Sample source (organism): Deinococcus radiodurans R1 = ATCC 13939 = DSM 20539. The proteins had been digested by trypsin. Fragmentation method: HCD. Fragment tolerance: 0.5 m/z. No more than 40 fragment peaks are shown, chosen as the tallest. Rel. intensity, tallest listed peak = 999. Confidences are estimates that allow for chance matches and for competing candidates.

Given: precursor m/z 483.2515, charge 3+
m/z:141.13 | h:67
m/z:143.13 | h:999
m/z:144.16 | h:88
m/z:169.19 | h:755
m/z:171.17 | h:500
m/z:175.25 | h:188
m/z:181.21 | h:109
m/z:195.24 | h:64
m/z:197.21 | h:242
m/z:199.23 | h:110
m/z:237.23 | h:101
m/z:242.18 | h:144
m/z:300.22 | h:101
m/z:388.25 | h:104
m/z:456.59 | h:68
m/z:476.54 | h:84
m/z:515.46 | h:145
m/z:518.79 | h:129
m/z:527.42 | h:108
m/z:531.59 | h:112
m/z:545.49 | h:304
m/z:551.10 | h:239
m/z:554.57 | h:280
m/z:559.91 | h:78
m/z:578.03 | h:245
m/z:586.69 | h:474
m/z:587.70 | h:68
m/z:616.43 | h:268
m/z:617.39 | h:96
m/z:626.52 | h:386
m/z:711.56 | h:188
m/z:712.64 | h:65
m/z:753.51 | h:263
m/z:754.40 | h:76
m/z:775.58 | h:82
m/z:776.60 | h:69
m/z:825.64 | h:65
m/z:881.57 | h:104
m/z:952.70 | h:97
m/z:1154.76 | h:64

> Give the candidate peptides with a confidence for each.
PVPTTAQHAGQQGR (0.99)

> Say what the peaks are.
a2 at 169.19, y1 at 175.25, b2 at 197.21, y10++ or y5-H2O at 527.42, y11++ at 578.03, y6 at 616.43, y6 iso1 at 617.39, y12++ at 626.52, y7 at 753.51, y7 iso1 at 754.40, y8 at 881.57, y9 at 952.70, y11 at 1154.76

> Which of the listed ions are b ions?
b2.

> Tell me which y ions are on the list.
y1, y6, y7, y8, y9, y11 and y12.

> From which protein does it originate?
NADH dehydrogenase II (DR_0950, Q9RVS2), residues 297 to 310.